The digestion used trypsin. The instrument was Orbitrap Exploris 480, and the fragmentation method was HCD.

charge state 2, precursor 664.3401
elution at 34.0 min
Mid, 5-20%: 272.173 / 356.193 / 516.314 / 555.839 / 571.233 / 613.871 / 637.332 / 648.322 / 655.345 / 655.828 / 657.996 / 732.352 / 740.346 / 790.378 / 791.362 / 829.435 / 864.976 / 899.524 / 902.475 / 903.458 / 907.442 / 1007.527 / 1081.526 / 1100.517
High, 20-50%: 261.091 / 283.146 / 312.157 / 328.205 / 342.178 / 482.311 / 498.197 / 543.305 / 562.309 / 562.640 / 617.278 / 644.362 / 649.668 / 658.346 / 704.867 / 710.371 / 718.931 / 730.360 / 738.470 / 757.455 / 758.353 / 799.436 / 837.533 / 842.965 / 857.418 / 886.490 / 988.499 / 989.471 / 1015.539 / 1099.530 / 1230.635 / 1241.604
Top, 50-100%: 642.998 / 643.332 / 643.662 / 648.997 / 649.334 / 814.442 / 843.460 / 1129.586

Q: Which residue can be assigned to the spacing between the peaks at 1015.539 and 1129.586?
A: The observed gap, 114.047, agrees with the residue mass of asparagine (N), 114.043.

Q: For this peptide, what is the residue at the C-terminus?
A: Arginine, written R.

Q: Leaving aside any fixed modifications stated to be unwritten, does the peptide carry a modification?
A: No, nothing to report.

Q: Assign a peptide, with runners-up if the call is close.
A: PTNEEIQEVIR (0.90)

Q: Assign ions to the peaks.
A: 516.314 y_4, 644.362 y_5, 757.455 y_6, 886.490 y_7, 1015.539 y_8, 1129.586 y_9, 1230.635 y_10, 571.233 b_5, 655.345 precursor-H2O 2+, 655.828 precursor-NH3 2+

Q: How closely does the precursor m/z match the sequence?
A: Theoretical m/z = 664.3462, thus error = -9.3 ppm.

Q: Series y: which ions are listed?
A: y4, y5, y6, y7, y8, y9 and y10.